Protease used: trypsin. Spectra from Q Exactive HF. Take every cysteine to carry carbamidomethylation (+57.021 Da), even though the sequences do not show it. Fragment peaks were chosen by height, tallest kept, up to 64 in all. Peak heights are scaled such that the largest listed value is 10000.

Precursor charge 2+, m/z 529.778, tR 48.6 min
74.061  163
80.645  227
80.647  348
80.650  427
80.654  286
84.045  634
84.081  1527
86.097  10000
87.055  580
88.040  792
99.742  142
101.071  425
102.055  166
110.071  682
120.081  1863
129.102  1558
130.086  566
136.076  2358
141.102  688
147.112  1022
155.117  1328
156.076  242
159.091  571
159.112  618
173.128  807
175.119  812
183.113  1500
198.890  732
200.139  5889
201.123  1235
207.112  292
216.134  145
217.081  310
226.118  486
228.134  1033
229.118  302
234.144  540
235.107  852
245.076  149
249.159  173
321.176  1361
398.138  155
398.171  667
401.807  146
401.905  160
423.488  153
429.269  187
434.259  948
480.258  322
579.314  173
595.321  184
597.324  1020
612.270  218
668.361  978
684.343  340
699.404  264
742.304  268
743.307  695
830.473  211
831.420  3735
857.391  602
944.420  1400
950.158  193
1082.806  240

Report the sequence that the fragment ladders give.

Precursor m/z 529.778, charge 2+, neutral mass 1057.541 Da.

y series, C-terminal end first, starting from the mass of water plus a proton (19.018):
y1 147.112: +128.094 = K
y2 234.144: +87.032 = S
y3 321.176: +87.032 = S
y4 434.259: +113.083 = L/I
y5 597.324: +163.065 = Y
y6 668.361: +71.037 = A
y7 831.420: +163.059 = Y
Subtracting the last y ion from MH+: 227.13 = possibly A + R, or L/I + N, or Q + V (order not shown)

So far the sequence reads [227.13 Da]YAYLSSK, with masses in place of the unread parts. Each L may be isoleucine.

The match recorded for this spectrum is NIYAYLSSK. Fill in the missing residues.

The gap of 227.13 is NI, calculated 227.127.
The peptide's calculated mass is 1057.544 Da.

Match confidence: 0.99
Assignments:
mz,ion
147.112,y1
234.144,y2
321.176,y3
434.259,y4
597.324,y5
668.361,y6
831.420,y7
228.134,b2
129.102,y1-H2O
130.086,y1-NH3
216.134,y2-H2O
579.314,y5-H2O
87.055,a1
200.139,a2
173.128,internal LS-CO
183.113,internal LS-H2O
201.123,internal LS
207.112,internal YA-CO
235.107,internal YA
398.171,internal YAY
84.081,immonium K-NH3
86.097,immonium L/I
136.076,immonium Y